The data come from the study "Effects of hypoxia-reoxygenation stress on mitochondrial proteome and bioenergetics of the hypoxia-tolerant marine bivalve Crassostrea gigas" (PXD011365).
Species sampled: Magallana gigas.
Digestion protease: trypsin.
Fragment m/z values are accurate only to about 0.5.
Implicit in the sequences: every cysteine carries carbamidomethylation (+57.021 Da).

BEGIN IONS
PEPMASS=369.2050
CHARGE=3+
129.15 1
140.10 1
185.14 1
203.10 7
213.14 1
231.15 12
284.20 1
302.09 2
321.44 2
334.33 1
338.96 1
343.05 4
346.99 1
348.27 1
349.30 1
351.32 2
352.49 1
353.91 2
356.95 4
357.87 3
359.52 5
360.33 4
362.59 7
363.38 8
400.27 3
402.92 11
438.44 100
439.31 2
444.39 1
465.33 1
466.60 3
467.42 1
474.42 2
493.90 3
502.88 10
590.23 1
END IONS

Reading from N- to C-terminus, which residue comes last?
It is arginine (R).

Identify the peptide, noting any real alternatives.
TEAYLKPQR (confident, 99%)

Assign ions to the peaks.
203.10: a2
231.15: b2
321.44: y5++
353.91: b6++
363.38: precursor-H2O+++
400.27: y3
402.92: y6++
438.44: y7++
466.60: b8++
493.90: y8-H2O++
502.88: y8++

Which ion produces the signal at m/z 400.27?
The peak at m/z 400.27 comes from y3, that is, the last 3 residues (PQR), charge 1+.